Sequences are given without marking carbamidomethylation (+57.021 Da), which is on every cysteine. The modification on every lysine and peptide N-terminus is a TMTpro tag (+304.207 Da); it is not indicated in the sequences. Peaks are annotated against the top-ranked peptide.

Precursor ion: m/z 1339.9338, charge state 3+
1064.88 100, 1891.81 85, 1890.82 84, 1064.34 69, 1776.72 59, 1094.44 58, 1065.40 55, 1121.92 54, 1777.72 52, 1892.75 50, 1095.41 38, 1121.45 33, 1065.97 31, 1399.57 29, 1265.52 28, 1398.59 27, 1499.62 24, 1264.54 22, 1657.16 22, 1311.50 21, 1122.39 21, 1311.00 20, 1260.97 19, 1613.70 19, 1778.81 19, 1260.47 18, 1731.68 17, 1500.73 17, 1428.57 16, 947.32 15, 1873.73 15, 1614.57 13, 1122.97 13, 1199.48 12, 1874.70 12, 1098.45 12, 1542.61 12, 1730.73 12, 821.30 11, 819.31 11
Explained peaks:
mz,ion
819.31,y6
947.32,y7 +Q
1094.44,y8 +F
1264.54,y10 +GI
1542.61,y12 +DY
1730.73,y14 +ST
1064.88,y18²⁺
1121.92,y19²⁺ +N
1260.47,y21²⁺ +NY
1311.00,y22²⁺ +T
821.30,b4
1098.45,b6 +YN
1199.48,b7 +T
1398.59,b9 +QA
1499.62,b10 +T
1613.70,b11 +N
1776.72,b12 +Y
1890.82,b13 +N
1657.16,b26²⁺
1873.73,b13-NH3
1095.41,y8+i
1399.57,b9+i
1500.73,b10+i
1614.57,b11+i
1777.72,b12+i
1874.70,b13-NH3+i
1891.81,b13+i
Peptide matches: {"WESNYNTQATNYNPGDQSTDYGIFQINSHYW": "90%"}
Modifications: only the fixed ones | Elemental formula: C174[13C]7H246N44[15N]2O59 | Precursor error: -1.1 ppm | Share of listed intensity explained: 68% | Cleavages seen: 15 of 30 | Protein: Lysozyme C (LYZ, P30201) | Residues: 52-82 | Taxon: Macaca mulatta

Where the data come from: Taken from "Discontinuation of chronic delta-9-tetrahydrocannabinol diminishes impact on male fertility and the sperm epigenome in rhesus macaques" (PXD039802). organism=Macaca mulatta. Conditions of this sample: run type: fraction series; material: seminal fluid; mixed conditions: pre-THC, moderate THC, heavy THC and post-discontinuation samples plus pooled reference. The protease here was trypsin. Mass spectrometer: Orbitrap Fusion. MS2 resolution: low (0.5 m/z tolerance).